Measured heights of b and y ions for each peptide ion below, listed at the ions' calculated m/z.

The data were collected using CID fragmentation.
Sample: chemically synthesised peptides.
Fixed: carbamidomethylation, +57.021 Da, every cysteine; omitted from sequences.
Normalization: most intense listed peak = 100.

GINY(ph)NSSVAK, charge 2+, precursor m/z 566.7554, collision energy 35
[
171.11   3 "b2+"
218.15   7 "y2+"
285.16   3 "b3+"
317.22   2 "y3+"
404.25   7 "y4+"
481.70   100 "y8++"
491.28   7 "y5+"
528.19   10 "b4+"
538.24   2 "y9++"
605.33   16 "y6+"
642.23   4 "b5+"
729.26   3 "b6+"
816.29   1 "b7+"
848.35   17 "y7+"
915.36   5 "b8+"
962.40   43 "y8+"
986.40   6 "b9+"
]

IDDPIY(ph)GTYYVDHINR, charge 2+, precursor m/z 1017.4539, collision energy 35
[
402.25   2 "y3+"
441.20   2 "b4+"
539.30   15 "y4+"
540.27   2 "y8++"
554.28   2 "b5+"
619.30   1 "y10++"
654.33   14 "y5+"
740.82   5 "y11++"
753.40   10 "y6+"
797.31   19 "b6+"
845.88   100 "y13++"
854.33   4 "b7+"
903.40   47 "y14++"
916.46   18 "y7+"
955.38   4 "b8+"
960.91   4 "y15++"
1079.53   10 "y8+"
1118.44   3 "b9+"
1180.57   5 "y9+"
1237.60   25 "y10+"
1281.51   4 "b10+"
1380.58   4 "b11+"
1480.63   9 "y11+"
1495.60   3 "b12+"
1593.71   1 "y12+"
1632.66   2 "b13+"
1745.75   3 "b14+"
1859.79   2 "b15+"
]

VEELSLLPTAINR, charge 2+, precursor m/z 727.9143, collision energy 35
[
229.12   1 "b2+"
289.16   2 "y2+"
358.16   2 "b3+"
402.25   2 "y3+"
471.24   3 "b4+"
558.28   3 "b5+"
613.86   3 "y11++"
671.38   100 "y6+"
784.47   66 "y7+"
897.55   8 "y8+"
984.58   9 "y9+"
1053.58   2 "b10+"
1097.67   2 "y10+"
1166.67   2 "b11+"
1226.71   1 "y11+"
]

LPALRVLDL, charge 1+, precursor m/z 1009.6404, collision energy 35
[
551.37   4 "b5+"
650.43   2 "b6+"
728.47   1 "y6+"
763.52   6 "b7+"
799.50   3 "y7+"
878.55   100 "b8+"
896.56   25 "y8+"
]

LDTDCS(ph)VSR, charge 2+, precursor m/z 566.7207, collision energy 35
[
175.12   10 "y1+"
229.12   50 "b2+"
262.15   34 "y2+"
330.17   13 "b3+"
344.63   4 "y5++"
361.22   14 "y3+"
402.14   4 "y6++"
445.19   30 "b4+"
452.67   100 "y7++"
510.18   19 "y8++"
528.22   35 "y4+"
605.22   11 "b5+"
688.25   42 "y5+"
772.22   1 "b6+"
803.28   37 "y6+"
871.29   3 "b7+"
904.32   90 "y7+"
958.32   7 "b8+"
1019.35   18 "y8+"
]

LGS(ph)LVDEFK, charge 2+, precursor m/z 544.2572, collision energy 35
[
171.11   10 "b2+"
294.18   63 "y2+"
319.16   3 "y5++"
338.11   14 "b3+"
423.22   26 "y3+"
451.20   5 "b4+"
459.20   3 "y7++"
487.72   2 "y8++"
538.25   57 "y4+"
637.32   100 "y5+"
665.29   13 "b6+"
750.40   25 "y6+"
794.33   4 "b7+"
917.40   28 "y7+"
941.40   2 "b8+"
974.42   25 "y8+"
]

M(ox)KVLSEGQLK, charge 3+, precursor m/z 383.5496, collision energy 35
[
130.60   4 "y2++"
147.11   9 "y1+"
223.14   4 "y4++"
244.65   9 "b4++"
260.20   4 "y2+"
276.14   4 "b2+"
287.66   7 "y5++"
288.16   22 "b5++"
331.18   46 "y6++"
352.69   33 "b6++"
375.21   20 "b3+"
437.26   4 "y8++"
445.28   100 "y4+"
488.29   30 "b4+"
501.30   15 "y9++"
574.32   41 "y5+"
575.32   26 "b5+"
661.35   22 "y6+"
]

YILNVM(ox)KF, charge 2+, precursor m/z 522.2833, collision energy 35
[
166.09   7 "y1+"
277.15   35 "b2+"
294.18   7 "y2+"
384.21   4 "y6++"
390.24   7 "b3+"
439.74   13 "b7++"
440.75   10 "y7++"
441.22   12 "y3+"
504.28   17 "b4+"
540.29   6 "y4+"
603.35   6 "b5+"
654.33   25 "y5+"
750.39   9 "b6+"
767.41   100 "y6+"
878.48   9 "b7+"
880.50   3 "y7+"
]

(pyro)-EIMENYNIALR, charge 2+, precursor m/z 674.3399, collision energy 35
[
288.20   23 "y2+"
356.16   19 "b3+"
359.24   100 "y3+"
375.22   9 "y6++"
472.32   25 "y4+"
485.21   14 "b4+"
496.76   14 "y8++"
562.28   71 "y9++"
586.37   52 "y5+"
599.25   15 "b5+"
618.82   7 "y10++"
749.43   46 "y6+"
762.31   53 "b6+"
863.47   54 "y7+"
876.36   11 "b7+"
989.44   98 "b8+"
992.52   21 "y8+"
1060.48   29 "b9+"
1173.56   25 "b10+"
]

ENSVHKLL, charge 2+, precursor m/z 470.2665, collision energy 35
[
244.09   6 "b2+"
245.19   23 "y2+"
255.67   1 "y4++"
305.21   1 "y5++"
331.12   10 "b3+"
348.18   12 "b6++"
373.28   41 "y3+"
404.72   100 "b7++"
405.75   22 "y7++"
430.19   5 "b4+"
510.34   46 "y4+"
567.25   16 "b5+"
609.41   11 "y5+"
695.35   22 "b6+"
696.44   23 "y6+"
808.43   12 "b7+"
]